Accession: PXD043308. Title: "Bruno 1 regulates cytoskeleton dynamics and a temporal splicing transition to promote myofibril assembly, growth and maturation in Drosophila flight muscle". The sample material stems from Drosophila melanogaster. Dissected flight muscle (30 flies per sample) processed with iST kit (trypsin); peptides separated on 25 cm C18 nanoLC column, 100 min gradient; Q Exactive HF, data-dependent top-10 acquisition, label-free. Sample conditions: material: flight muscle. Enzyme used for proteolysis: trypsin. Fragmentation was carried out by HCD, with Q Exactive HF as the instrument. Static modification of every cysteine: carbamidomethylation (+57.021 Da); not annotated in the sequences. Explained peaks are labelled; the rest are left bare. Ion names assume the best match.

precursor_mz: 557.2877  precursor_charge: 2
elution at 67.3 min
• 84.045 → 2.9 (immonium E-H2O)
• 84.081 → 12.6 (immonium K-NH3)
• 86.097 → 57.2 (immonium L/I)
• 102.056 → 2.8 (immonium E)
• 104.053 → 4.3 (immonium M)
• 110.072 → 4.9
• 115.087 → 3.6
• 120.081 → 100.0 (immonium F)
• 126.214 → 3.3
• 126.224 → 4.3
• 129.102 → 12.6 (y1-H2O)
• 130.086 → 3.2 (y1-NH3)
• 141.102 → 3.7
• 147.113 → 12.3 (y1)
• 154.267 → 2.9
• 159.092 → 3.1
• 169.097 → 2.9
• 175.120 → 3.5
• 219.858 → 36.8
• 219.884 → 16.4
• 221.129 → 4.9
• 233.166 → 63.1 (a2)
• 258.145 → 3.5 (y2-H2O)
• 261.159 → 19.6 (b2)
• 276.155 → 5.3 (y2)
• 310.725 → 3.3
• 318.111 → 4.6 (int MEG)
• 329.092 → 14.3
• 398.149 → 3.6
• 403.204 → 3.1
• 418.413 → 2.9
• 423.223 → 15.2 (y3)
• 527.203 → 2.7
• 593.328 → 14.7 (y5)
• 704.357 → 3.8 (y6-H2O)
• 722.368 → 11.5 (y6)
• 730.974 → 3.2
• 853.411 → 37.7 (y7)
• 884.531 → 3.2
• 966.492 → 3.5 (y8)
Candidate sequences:
1. FLMEGLFEK, 99%
Formula: C53H80N10O14S
Monoisotopic mass: 1112.5576 Da
Precursor mass error: +2.9 ppm
Share of listed intensity explained: 76%
Backbone bonds with an ion: 7 of 8
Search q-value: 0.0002
Taxon: Drosophila melanogaster
Neutral mass: 1112.561 Da
Order taken from the database: G5-L6